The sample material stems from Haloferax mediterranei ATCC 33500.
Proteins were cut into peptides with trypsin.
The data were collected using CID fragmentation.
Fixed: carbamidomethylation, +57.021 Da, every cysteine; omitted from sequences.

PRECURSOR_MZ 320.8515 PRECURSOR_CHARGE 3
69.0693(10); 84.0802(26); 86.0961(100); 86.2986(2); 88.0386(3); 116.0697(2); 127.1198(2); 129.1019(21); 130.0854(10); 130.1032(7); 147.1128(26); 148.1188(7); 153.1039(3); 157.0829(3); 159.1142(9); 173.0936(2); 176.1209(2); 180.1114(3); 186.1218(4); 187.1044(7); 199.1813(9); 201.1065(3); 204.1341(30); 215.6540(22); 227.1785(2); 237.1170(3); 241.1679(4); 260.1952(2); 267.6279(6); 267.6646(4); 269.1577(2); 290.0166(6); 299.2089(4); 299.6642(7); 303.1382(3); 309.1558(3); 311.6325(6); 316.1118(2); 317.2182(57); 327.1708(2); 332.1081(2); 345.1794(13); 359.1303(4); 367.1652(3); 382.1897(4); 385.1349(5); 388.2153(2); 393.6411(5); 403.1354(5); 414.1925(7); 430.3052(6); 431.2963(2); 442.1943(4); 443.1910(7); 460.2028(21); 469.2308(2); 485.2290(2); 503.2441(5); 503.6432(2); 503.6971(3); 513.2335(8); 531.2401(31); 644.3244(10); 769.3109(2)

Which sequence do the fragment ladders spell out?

Neutral precursor mass: 959.533 Da, from m/z 320.8515 at charge 3+.

Reading from the C-terminal end, the y series starts at water plus a proton (19.018):
y1 147.1128: +128.0950 = K
y2 204.1341: +57.0213 = G
y3 317.2182: +113.0841 = L/I
y4 430.3052: +113.0870 = L/I
Interval from the last y ion to the full peptide (MH+): 530.23 = a gap that this step does not resolve

b-ion ladder, read starting at the N-terminus, from a single proton (1.007):
b(n) 345.1794: +344.1721 = a gap that this step does not resolve
b(n) 460.2028: +115.0234 = D
b(n) 531.2401: +71.0373 = A
b(n) 644.3244: +113.0843 = L/I
From the last b ion to the whole peptide (MH+ - H2O): 298.20 = a gap that this step does not resolve

What the steps support is <gap 344.1721>DALLGK; they leave the rest open. I and L are not distinguished.

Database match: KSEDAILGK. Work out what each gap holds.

The gap of 344.1721 is KSE, calculated 344.170.
The peptide's calculated mass is 959.529 Da.

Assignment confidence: 99%
Peak identities: {"imm(K-NH3)": 84.0802, "imm(L/I)": 86.0961, "imm(D)": 88.0386, "y1-H2O": 129.1019, "y1-NH3": 130.0854, "y1": 147.1128, "y3++": 159.1142, "b3++": 173.0936, "y2-H2O": 186.1218, "y2-NH3": 187.1044, "y2": 204.1341, "y4++": 215.6540, "y3-H2O": 299.2089, "int(EDA)": 316.1118, "y3": 317.2182, "b3-H2O": 327.1708, "int(SED)": 332.1081, "b3": 345.1794, "y4": 430.3052, "b4-H2O": 442.1943, "b4": 460.2028, "a5": 503.2441, "b5-H2O": 513.2335, "b5": 531.2401, "b6": 644.3244}